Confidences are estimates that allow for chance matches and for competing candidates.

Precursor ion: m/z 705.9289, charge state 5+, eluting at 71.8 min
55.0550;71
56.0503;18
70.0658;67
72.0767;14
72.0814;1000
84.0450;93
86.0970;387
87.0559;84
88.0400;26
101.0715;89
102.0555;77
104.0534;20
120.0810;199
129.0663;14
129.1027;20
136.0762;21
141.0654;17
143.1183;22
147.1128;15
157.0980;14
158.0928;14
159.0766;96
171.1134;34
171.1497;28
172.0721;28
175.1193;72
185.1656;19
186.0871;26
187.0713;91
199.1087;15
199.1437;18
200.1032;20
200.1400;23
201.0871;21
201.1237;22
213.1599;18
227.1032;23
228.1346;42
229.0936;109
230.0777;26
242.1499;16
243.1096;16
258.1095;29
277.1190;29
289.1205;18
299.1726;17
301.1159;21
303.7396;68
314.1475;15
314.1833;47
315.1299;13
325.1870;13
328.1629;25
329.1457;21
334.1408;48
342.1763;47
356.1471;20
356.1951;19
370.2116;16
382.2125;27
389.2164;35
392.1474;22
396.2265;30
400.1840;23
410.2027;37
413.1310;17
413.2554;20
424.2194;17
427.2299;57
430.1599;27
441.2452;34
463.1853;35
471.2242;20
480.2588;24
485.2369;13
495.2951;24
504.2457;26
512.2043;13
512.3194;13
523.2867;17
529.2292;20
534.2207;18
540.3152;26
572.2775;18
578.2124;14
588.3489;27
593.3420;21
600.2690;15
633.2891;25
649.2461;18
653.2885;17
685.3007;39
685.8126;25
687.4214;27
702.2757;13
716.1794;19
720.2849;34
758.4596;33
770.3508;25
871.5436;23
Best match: DAFEDAAVQAAVDNAEVVGGNLPEEMIHEDVDR 0.90
Modified residues: none; Formula: C148H229N41O57S; Theoretical neutral mass: 3524.6002 Da; Error: +2.3 ppm; Share of listed intensity explained: 77%; Measured neutral mass: 3524.608 Da; Order taken from the database: D1-A2, V8-L22, P23-I27, V31-D32
Peak assignments: 70.0658 -> imm P, 72.0814 -> imm V, 84.0450 -> imm E-H2O, 86.0970 -> imm L/I, 87.0559 -> imm N, 88.0400 -> a1, 101.0715 -> imm Q, 102.0555 -> imm E, 104.0534 -> imm M, 120.0810 -> imm F, 129.1027 -> internal-VG-CO, 143.1183 -> internal-AV-CO, 157.0980 -> internal-VG, 158.0928 -> y1-NH3, 159.0766 -> a2, 171.1134 -> internal-AV, 171.1497 -> internal-VV-CO, 172.0721 -> internal-GN, 175.1193 -> y1, 186.0871 -> internal-NA, 187.0713 -> b2, 199.1087 -> internal-PE-CO, 199.1437 -> internal-VV, 200.1032 -> internal-QA, 200.1400 -> internal-VQ-CO, 201.0871 -> internal-AE, 227.1032 -> internal-PE, 228.1346 -> internal-VQ, 229.0936 -> internal-GGN, 230.0777 -> internal-DN, 242.1499 -> internal-AAV, 258.1095 -> internal-DAA, 277.1190 -> internal-FE, 299.1726 -> internal-AVQ, 301.1159 -> internal-DNA, 315.1299 -> internal-NAE, 325.1870 -> internal-NLP, 328.1629 -> internal-VGGN, 329.1457 -> internal-VDN, 334.1408 -> b3, 342.1763 -> internal-GGNL, 356.1471 -> internal-PEE, 370.2116 -> internal-AAVQ, 382.2125 -> internal-GNLP, 389.2164 -> y3, 392.1474 -> internal-FED, 400.1840 -> internal-AVDN, 430.1599 -> internal-DNAE, 463.1853 -> b4, 504.2457 -> y4, 578.2124 -> b5, 600.2690 -> internal-PEEMI, 633.2891 -> y5, 649.2461 -> b6, 685.3007 -> y11^2, 702.2757 -> b7-H2O, 720.2849 -> b7, 770.3508 -> y6

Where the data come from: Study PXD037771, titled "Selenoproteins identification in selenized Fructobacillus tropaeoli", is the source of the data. The material is from Fructobacillus tropaeoli. Cell-free extract separated by SEC (Superdex 200) with ICP-MS detection of Se; main peak collected, reduced (DTT), alkylated (iodoacetamide), trypsin digested on filter; nanoLC C18 90 min gradient, Q Exactive HF MS/MS. The sample: strain: CRL 2034; material: cell-free extract; medium: MRSf; time: 24 h growth; extract: size-exclusion chromatography selenium peak fraction, trypsin digest. The digesting enzyme was trypsin. Instrument = Q Exactive HF; fragmentation = HCD.